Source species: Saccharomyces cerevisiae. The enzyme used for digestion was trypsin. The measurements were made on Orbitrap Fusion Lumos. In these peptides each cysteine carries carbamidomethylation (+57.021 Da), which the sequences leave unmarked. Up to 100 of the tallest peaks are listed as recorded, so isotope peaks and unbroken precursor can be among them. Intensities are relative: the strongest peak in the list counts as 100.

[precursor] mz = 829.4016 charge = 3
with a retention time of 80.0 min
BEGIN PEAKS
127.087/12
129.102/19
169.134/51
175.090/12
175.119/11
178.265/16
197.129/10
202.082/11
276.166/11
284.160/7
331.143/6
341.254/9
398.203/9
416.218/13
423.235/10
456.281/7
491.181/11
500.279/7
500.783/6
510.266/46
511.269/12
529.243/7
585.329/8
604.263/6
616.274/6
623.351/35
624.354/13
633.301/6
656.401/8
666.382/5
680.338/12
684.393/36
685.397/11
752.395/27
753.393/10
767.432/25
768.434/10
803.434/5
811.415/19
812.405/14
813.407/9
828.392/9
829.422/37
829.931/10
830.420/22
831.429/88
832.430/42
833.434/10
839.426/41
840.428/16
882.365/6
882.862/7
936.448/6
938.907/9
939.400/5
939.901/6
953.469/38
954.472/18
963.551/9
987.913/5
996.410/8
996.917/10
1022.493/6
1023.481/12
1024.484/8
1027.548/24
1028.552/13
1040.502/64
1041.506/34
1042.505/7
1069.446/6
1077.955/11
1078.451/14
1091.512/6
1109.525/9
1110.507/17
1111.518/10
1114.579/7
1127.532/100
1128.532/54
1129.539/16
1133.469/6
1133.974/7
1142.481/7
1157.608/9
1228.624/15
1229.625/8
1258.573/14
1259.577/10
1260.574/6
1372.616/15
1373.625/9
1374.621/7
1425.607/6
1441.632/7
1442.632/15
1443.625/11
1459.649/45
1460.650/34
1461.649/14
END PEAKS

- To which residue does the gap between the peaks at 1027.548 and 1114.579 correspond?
  A gap of 87.031 fits serine (S), residue mass 87.032.

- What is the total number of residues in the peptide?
  It has 22 residues.

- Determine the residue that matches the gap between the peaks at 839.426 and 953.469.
  Difference 114.043, in line with asparagine (N) (residue mass 114.043).

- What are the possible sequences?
  KVIDEVM[Oxidation]PVSNMSSNSEISFTR
Match confidence: high, 99%

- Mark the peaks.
  internal PV-CO at 169.134 | y1 at 175.119 | internal PV at 197.129 | internal SN at 202.082 | y2 at 276.166 | b5-H2O++ at 284.160 | b3 at 341.254 | internal PVSN at 398.203 | b7++ at 416.218 | y3 at 423.235 | b4 at 456.281 | internal DEVM[Oxidation] at 491.181 | y4 at 510.266 | y4 13C at 511.269 | internal PVSNM at 529.243 | b5 at 585.329 | internal PVSNMS at 616.274 | y5 at 623.351 | y5 13C at 624.354 | a6 at 656.401 | b6-H2O at 666.382 | b12++ at 680.338 | b6 at 684.393 | b6 13C at 685.397 | y6 at 752.395 | y6 13C at 753.393 | b7-CH4SO at 767.432 | b7-CH4SO 13C at 768.434 | a7 at 803.434 | b7 at 831.429 | b7 13C at 832.430 | b7 13C2 at 833.434 | y7 at 839.426 | y7 13C at 840.428 | y8-NH3 at 936.448 | y8 at 953.469 | y8 13C at 954.472 | b9-CH4SO at 963.551 | y9-H2O at 1022.493 | y9-NH3 at 1023.481 | y9-NH3 13C at 1024.484 | b9 at 1027.548 | b9 13C at 1028.552 | y9 at 1040.502 | y9 13C at 1041.506 | y9 13C2 at 1042.505 | y10-H2O at 1109.525 | y10-NH3 at 1110.507 | y10-NH3 13C at 1111.518 | b10 at 1114.579 | y10 at 1127.532 | y10 13C at 1128.532 | y10 13C2 at 1129.539 | b11 at 1228.624 | b11 13C at 1229.625 | y11 at 1258.573 | y11 13C at 1259.577 | y11 13C2 at 1260.574 | y12 at 1372.616 | y12 13C at 1373.625 | y12 13C2 at 1374.621 | y13-H2O at 1441.632 | y13-NH3 at 1442.632 | y13-NH3 13C at 1443.625 | y13 at 1459.649 | y13 13C at 1460.650 | y13 13C2 at 1461.649

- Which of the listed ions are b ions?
  b3, b4, b5, b6, b7, b9, b10, b11 and b12.